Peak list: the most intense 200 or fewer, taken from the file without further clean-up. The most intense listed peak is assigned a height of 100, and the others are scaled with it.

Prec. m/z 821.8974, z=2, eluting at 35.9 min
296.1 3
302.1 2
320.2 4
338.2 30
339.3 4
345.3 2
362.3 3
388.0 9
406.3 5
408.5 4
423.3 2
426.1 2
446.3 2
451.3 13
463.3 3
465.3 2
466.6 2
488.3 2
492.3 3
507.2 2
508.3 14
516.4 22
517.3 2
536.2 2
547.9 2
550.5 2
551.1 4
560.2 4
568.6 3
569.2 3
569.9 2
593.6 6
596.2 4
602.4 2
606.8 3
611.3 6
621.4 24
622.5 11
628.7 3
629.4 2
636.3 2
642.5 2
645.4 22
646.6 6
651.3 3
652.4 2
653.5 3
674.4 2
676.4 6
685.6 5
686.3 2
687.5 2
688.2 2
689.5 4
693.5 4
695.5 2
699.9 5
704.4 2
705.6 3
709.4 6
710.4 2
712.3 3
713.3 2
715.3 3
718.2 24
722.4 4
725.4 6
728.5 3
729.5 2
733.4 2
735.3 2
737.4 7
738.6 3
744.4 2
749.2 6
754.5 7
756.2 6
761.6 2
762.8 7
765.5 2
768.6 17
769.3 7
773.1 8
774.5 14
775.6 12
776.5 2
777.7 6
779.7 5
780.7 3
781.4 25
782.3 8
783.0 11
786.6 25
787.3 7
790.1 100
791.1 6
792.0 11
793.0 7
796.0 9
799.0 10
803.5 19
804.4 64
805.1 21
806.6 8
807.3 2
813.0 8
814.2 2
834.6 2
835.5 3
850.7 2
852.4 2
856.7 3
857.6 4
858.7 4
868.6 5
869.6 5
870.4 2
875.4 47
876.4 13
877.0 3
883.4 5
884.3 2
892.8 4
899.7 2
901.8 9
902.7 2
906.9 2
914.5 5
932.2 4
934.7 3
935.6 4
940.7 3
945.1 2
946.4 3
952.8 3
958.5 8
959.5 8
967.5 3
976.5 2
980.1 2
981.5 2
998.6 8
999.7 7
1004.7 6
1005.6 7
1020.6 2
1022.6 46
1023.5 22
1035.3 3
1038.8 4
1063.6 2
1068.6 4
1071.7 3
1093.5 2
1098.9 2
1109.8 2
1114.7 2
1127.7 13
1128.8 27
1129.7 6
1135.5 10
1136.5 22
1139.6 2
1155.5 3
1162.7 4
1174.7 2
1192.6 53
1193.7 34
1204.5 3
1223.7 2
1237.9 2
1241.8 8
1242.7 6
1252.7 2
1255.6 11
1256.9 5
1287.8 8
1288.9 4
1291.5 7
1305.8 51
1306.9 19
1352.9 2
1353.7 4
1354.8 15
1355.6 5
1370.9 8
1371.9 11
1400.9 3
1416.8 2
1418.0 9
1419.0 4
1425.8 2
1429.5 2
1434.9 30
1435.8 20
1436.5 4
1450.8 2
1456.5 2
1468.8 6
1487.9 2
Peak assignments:
b3-H2O: 320.2
b3: 338.2
b4: 451.3
b5: 508.3
y4: 516.4
y4 13C: 517.3
b6: 621.4
b6 13C: 622.5
y5: 645.4
y5 13C: 646.6
y12²⁺: 718.2
b7: 768.6
y6: 774.5
y13²⁺: 786.6
b8: 869.6
y7: 875.4
y7 13C: 876.4
b9: 998.6
b9 13C: 999.7
y8: 1022.6
y8 13C: 1023.5
b10: 1127.7
y9: 1135.5
y10: 1192.6
y10 13C: 1193.7
b11: 1255.6
y11-H2O: 1287.8
y11-H2O 13C: 1288.9
y11: 1305.8
y11 13C: 1306.9
b12: 1354.8
b12 13C: 1355.6
y12-H2O: 1416.8
y12: 1434.9
y12 13C: 1435.8
b13-H2O: 1450.8
b13: 1468.8
Leading candidate: AHELGLM(ox)TEEQVNR (prob. 0.99)
Elemental formula: C67H111N21O25S | Precursor mass error: +1.3 ppm | Intensity explained: 43% | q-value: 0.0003 | Observed mass: 1641.780 Da | Order not fixed by the main ion series: none

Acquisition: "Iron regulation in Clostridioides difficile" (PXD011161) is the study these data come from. Derived from Clostridioides difficile 050-P50-2011. Experimental condition: material: cells (cytoplasmic proteome); genotype: wild type; treatment: high iron; dose: 15 µM iron; time: exponential growth phase; medium: Clostridium difficile minimal medium (CDMM). The enzyme used for digestion was trypsin. The fragmentation method was CID, and the measurements were made on LTQ Orbitrap Elite. MS2 resolution: low (0.5 m/z tolerance).